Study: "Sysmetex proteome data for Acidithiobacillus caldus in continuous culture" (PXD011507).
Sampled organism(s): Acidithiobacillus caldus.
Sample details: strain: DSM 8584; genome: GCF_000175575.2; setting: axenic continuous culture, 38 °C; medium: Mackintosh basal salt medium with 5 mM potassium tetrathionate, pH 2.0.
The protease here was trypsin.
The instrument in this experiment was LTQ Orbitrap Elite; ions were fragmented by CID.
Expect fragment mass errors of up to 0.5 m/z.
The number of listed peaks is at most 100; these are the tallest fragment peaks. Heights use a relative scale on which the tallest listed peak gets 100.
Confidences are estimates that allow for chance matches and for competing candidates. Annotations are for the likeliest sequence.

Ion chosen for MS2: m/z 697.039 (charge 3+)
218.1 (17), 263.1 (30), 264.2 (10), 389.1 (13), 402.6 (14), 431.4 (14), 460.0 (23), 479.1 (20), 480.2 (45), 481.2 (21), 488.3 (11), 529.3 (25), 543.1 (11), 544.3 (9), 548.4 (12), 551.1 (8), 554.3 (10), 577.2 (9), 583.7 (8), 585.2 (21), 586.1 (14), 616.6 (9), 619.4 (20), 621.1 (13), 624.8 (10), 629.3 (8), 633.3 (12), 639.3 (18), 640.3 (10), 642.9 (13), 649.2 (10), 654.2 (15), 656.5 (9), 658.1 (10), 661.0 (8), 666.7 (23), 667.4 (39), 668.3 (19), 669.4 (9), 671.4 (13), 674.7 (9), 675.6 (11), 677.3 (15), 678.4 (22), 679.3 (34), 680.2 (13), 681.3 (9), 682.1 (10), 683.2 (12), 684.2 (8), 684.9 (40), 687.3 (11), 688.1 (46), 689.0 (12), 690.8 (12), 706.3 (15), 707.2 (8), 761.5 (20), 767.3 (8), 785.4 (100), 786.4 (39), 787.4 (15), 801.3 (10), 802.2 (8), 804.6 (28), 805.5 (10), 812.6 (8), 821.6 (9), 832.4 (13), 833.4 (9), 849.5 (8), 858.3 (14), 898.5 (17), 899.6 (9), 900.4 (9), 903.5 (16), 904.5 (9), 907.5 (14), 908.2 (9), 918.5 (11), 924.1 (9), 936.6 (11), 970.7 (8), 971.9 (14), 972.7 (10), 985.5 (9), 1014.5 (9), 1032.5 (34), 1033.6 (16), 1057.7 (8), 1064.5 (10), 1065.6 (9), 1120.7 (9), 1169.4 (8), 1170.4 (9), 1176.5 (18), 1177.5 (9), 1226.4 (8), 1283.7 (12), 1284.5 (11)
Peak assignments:
488.3  y4
688.1  y6
785.4  y7
1057.7  y10
529.3  y10^2+
629.3  y12^2+
924.1  y17^2+
633.3  b5
761.5  b6
832.4  b7
903.5  b8
1032.5  b9
1176.5  b11
801.3  b15^2+
907.5  b17^2+
689.0  y6 isotope
786.4  y7 isotope
833.4  b7 isotope
904.5  b8 isotope
1033.6  b9 isotope
1177.5  b11 isotope
Match: EIYRAQAAESGKPAEIVEK 0.99
Formula: C91H149N25O31 | Calculated mass: 2088.0851 Da | Bond coverage: 11 of 18 | Protein: Elongation factor Ts (tsf, A0A1E7YJL2) | Protein's organism: Acidithiobacillus caldus | Measured neutral mass: 2088.095 Da | Stretches of unproven order: E1-I2, Y3-A5, S10-G11, A14-E15, I16-V17, E18-K19